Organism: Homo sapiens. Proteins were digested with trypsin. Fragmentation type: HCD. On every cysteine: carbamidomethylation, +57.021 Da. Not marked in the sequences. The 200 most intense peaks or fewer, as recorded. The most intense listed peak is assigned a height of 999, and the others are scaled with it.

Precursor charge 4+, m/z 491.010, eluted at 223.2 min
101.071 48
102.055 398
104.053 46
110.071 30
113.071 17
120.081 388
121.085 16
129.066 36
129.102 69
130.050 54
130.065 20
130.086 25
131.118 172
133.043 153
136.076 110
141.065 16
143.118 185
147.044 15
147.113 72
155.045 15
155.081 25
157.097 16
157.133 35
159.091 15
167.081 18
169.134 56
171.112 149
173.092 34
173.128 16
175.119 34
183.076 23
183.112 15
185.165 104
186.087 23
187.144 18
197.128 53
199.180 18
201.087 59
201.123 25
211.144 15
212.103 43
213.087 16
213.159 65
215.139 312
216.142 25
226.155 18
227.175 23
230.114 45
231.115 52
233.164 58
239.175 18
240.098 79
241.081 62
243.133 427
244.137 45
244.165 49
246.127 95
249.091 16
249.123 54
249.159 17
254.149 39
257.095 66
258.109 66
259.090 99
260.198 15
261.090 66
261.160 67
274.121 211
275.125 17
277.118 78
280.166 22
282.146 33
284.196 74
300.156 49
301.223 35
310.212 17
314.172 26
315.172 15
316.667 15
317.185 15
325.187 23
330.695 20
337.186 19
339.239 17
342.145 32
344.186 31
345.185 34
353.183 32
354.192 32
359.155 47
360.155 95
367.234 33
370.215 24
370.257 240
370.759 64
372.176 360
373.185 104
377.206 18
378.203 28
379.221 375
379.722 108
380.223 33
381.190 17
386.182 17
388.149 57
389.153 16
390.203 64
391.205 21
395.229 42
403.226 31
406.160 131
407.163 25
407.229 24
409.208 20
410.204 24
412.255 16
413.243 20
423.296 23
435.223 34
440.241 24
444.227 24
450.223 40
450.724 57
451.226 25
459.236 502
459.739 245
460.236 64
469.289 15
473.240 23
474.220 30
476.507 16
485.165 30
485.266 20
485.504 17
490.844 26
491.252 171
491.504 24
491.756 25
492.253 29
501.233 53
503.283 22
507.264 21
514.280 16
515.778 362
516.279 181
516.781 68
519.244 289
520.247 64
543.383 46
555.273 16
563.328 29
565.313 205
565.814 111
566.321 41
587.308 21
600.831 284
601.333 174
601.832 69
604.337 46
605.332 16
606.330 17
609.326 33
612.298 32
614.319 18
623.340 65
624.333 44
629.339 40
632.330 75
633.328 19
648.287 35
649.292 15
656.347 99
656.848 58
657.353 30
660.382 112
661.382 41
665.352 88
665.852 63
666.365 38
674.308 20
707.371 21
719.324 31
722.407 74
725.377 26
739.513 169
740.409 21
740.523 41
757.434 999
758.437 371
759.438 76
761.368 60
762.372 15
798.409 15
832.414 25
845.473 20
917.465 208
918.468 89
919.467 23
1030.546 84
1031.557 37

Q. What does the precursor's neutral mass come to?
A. 1960.011 Da, which is the difference m/z − 1.00728 multiplied by 4.

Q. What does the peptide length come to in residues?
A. It contains 16 residues.

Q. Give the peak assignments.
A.
147.113  y1 +K
244.165  y2 +P
407.229  y3 +Y
563.328  y4 +R
660.382  y5 +P
330.695  y5^2
757.434  y6 +P
379.221  y6^2
917.465  y7 +C
459.236  y7^2
1030.546  y8 +L
515.778  y8^2
344.186  y8^3
565.313  y9^2 +V
600.831  y10^2 +A
665.352  y11^2 +E
243.133  b2 +IE
372.176  b3 +E
519.244  b4 +F
632.330  b5 +L
761.368  b6 +E
832.414  b7 +A
129.102  y1-H2O
130.086  y1-NH3
226.155  y2-H2O
390.203  y3-NH3
740.409  y6-NH3
450.724  y7-NH3^2
507.264  y8-NH3^2
656.347  y11-H2O^2
501.233  b4-H2O
614.319  b5-H2O
215.139  a2
491.252  a4
604.337  a5
143.118  int. AV-CO
171.112  int. AV
173.092  int. EA-CO
183.076  int. EA-H2O
185.165  int. VL-CO
201.087  int. EA
213.159  int. VL
233.164  int. FL-CO
241.081  int. EE-H2O
246.127  int. LC-CO
249.123  int. EF-CO
259.090  int. EE
261.160  int. FL
274.121  int. LC
277.118  int. EF
282.146  int. EAV-H2O
284.196  int. AVL
300.156  int. EAV
314.172  int. LEA
388.149  int. EEF-H2O
406.160  int. EEF
444.227  int. AVLC
514.280  int. PPRY
102.055  E immonium
120.081  F immonium
133.043  C(cam) immonium
136.076  Y immonium
121.085  F immonium M+1
216.142  a2 M+1
244.137  b2 M+1
275.125  int. LC M+1
379.722  y6^2 M+1
380.223  y6^2 M+2
389.153  int. EEF-H2O M+1
391.205  y3-NH3 M+1
407.163  int. EEF M+1
451.226  y7-NH3^2 M+1
459.739  y7^2 M+1
460.236  y7^2 M+2
492.253  a4 M+1
516.279  y8^2 M+1
516.781  y8^2 M+2
520.247  b4 M+1
565.814  y9^2 M+1
566.321  y9^2 M+2
601.333  y10^2 M+1
601.832  y10^2 M+2
633.328  b5 M+1
656.848  y11-H2O^2 M+1
657.353  y11-H2O^2 M+2
661.382  y5 M+1
665.852  y11^2 M+1
758.437  y6 M+1
759.438  y6 M+2
762.372  b6 M+1
918.468  y7 M+1
919.467  y7 M+2
1031.557  y8 M+1

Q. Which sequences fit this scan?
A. {"IEEFLEAVLCPPRYPK": "confident"}

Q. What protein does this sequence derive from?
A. Chloride intracellular channel protein 1 (CLIC1, O00299), residues 80 to 95.

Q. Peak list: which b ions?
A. b2, b3, b4, b5, b6 and b7.

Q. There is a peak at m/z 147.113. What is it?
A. m/z 147.113 corresponds to y1, i.e. the last residue (K), charge 1+.

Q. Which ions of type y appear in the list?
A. y1, y2, y3, y4, y5, y6, y7, y8, y9, y10 and y11.